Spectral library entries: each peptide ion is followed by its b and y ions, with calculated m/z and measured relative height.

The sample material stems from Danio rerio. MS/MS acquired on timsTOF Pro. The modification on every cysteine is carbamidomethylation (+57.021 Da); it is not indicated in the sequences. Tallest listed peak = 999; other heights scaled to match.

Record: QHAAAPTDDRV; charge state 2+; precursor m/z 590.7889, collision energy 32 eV
266.125 = 402 "b2"
274.187 = 583 "y2"
337.162 = 319 "b3"
389.214 = 666 "y3"
408.199 = 139 "b4"
479.236 = 999 "b5"
677.337 = 278 "b7"
702.342 = 569 "y6"
773.379 = 139 "y7"
792.363 = 153 "b8"
844.416 = 541 "y8"
915.453 = 736 "y9"

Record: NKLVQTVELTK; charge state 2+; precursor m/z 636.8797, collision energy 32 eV
243.145 = 561 "b2"
248.160 = 674 "y2"
356.229 = 999 "b3"
361.245 = 517 "y3"
455.298 = 517 "b4"
490.287 = 775 "y4"
583.356 = 460 "b5"
589.356 = 236 "y5"
684.404 = 292 "b6"
690.403 = 887 "y6"
783.472 = 326 "b7"
818.462 = 685 "y7"
912.515 = 101 "b8"
917.530 = 842 "y8"
1025.599 = 213 "b9"
1030.614 = 595 "y9"

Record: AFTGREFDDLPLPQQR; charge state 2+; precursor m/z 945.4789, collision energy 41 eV
528.289 = 777 "y4"
533.283 = 999 "b5"
641.373 = 761 "y5"
738.426 = 412 "y6"
851.510 = 238 "y7"
924.421 = 317 "b8"
966.537 = 476 "y8"
1039.448 = 365 "b9"

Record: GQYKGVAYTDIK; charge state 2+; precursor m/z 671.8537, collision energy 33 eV
260.197 = 396 "y2"
349.151 = 504 "b3"
375.224 = 692 "y3"
476.271 = 682 "y4"
477.246 = 218 "b4"
534.267 = 633 "b5"
633.336 = 534 "b6"
639.335 = 99 "y5"
704.373 = 198 "b7"
710.372 = 583 "y6"
809.440 = 99 "y7"
866.462 = 999 "y8"
867.436 = 188 "b8"
968.484 = 119 "b9"
994.557 = 930 "y9"
1083.510 = 366 "b10"
1157.620 = 99 "y10"
1196.595 = 188 "b11"

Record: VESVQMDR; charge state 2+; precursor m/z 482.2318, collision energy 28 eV
290.146 = 999 "y2"
316.150 = 749 "b3"
421.186 = 589 "y3"
549.245 = 178 "y4"
648.313 = 535 "y5"
735.345 = 357 "y6"
864.388 = 500 "y7"

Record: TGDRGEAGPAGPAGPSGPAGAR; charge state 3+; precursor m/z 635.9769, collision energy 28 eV
236.137 = 240 "y5^2"
303.178 = 100 "y3"
308.164 = 323 "y7^2"
356.690 = 497 "y8^2"
372.667 = 188 "b8^2"
374.215 = 52 "y4"
385.201 = 393 "y9^2"
421.194 = 292 "b9^2"
430.204 = 44 "b4"
456.712 = 336 "b10^2"
469.246 = 947 "y11^2"
471.267 = 279 "y5"
485.223 = 345 "b11^2"
497.757 = 859 "y12^2"
528.289 = 218 "y6"
533.749 = 262 "b12^2"
569.268 = 310 "b13^2"
581.802 = 314 "y14^2"
597.779 = 270 "b14^2"
610.313 = 122 "y15^2"
615.321 = 406 "y7"
616.269 = 135 "b6"
646.305 = 57 "b15^2"
687.306 = 183 "b7"
710.352 = 39 "y17^2"
712.374 = 999 "y8"
718.332 = 96 "b17^2"
744.327 = 397 "b8"
769.395 = 667 "y9"
840.432 = 388 "y10"
841.380 = 96 "b9"
866.406 = 44 "b21^2"
912.417 = 188 "b10"
937.485 = 192 "y11"
969.438 = 489 "b11"
994.506 = 92 "y12"
1137.528 = 39 "b13"
1194.550 = 105 "b14"

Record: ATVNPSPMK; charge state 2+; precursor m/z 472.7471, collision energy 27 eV
278.153 = 207 "y2"
375.206 = 999 "y3"
386.203 = 514 "b4"
462.238 = 236 "y4"
483.256 = 101 "b5"
559.291 = 223 "y5"
570.288 = 143 "b6"
667.341 = 131 "b7"
673.334 = 291 "y6"
772.402 = 295 "y7"
798.381 = 97 "b8"
873.450 = 143 "y8"

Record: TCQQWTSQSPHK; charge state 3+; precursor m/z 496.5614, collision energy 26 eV
342.177 = 999 "y6^2"
381.224 = 648 "y3"
392.701 = 405 "y7^2"
468.257 = 607 "y4"
518.203 = 500 "b4"
596.315 = 446 "y5"
683.347 = 648 "y6"
704.282 = 351 "b5"
784.395 = 688 "y7"

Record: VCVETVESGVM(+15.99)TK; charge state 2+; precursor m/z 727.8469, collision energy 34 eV
248.160 = 114 "y2"
260.106 = 677 "b2"
359.175 = 999 "b3"
395.196 = 104 "y3"
488.217 = 624 "b4"
494.264 = 812 "y4"
551.286 = 135 "y5"
589.265 = 531 "b5"
638.318 = 864 "y6"
688.333 = 427 "b6"
767.360 = 343 "y7"
817.376 = 260 "b7"
866.429 = 281 "y8"
904.408 = 416 "b8"
967.477 = 812 "y9"
1096.519 = 135 "y10"
1195.588 = 187 "y11"